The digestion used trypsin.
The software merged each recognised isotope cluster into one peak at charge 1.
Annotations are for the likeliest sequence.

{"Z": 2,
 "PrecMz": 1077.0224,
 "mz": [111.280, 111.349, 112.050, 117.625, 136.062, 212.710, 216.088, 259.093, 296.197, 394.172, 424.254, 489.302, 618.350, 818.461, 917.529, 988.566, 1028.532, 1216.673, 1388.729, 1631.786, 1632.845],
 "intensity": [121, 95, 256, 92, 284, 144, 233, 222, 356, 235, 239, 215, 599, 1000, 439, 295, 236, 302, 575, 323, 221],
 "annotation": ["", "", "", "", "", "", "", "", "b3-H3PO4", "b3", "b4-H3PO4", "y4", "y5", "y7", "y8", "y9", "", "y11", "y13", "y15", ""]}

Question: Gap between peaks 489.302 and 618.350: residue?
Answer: The residue mass of glutamate (E) is 129.043, which matches the gap of 129.048.

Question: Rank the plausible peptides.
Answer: {"S[Phospho]LLQNEGDDLAVTVETLQK": 0.99}

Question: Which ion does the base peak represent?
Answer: The peak at m/z 818.461 is the ion y7, which here means the last 7 residues (TVETLQK), charge 1+.

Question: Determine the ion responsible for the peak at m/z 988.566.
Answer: m/z 988.566 represents y9, namely the last 9 residues (AVTVETLQK), charge 1+.

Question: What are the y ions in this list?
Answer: y4, y5, y7, y8, y9, y11, y13 and y15.